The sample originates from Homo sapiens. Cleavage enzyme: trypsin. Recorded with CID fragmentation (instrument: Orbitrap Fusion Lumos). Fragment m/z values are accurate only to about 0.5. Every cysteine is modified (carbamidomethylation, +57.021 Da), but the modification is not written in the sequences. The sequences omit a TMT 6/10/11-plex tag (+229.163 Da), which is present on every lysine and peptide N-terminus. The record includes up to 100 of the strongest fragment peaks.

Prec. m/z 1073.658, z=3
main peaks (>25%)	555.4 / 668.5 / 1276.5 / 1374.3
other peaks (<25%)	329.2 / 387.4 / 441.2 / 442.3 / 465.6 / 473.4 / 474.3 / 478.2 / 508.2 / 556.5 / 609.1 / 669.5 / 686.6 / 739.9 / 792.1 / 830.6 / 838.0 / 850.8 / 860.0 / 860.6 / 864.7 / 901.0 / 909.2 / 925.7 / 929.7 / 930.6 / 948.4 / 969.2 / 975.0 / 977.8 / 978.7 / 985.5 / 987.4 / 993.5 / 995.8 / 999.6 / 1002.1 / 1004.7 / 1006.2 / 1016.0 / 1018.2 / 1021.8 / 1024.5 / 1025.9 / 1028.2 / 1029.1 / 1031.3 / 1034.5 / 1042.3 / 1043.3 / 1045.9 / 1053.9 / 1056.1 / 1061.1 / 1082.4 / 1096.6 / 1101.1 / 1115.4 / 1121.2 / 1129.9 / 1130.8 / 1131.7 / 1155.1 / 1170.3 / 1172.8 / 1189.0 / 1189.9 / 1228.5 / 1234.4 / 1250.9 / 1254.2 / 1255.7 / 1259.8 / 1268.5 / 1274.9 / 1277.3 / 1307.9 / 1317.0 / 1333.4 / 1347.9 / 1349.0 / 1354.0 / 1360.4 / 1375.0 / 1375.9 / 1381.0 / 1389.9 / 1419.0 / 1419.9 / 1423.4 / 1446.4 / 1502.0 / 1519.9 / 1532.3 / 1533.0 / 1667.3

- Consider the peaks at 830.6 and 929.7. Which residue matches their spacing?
  The step is 99.1; valine (V) has residue mass 99.1 and matches it.

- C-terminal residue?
  That is lysine (K).

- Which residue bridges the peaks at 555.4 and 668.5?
  Gap of 113.1 observed, consistent with residue mass 113.1 for leucine or isoleucine (L/I).

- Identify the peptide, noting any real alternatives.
  VLLLPPDVSALATQAEIESIVKPK, very strong, 99%

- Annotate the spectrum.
  329.2 [b1], 442.3 [b2], 473.4 [y2], 555.4 [b3], 556.5 [b3 M+1], 668.5 [b4], 669.5 [b4 M+1], 830.6 [y3], 860.0 [b15 2+], 929.7 [y4], 930.6 [y4 M+1], 993.5 [y14 2+], 1129.9 [y6], 1130.8 [y6 M+1], 1276.5 [y20 2+], 1347.9 [b11], 1349.0 [b11 M+1], 1374.3 [b22 2+], 1419.0 [b12], 1419.9 [b12 M+1], 1502.0 [b13-H2O], 1519.9 [b13]

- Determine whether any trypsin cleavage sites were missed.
  No, none.

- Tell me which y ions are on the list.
  y2, y3, y4, y6, y14 and y20.

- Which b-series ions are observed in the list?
  b1, b2, b3, b4, b11, b12, b13, b15 and b22.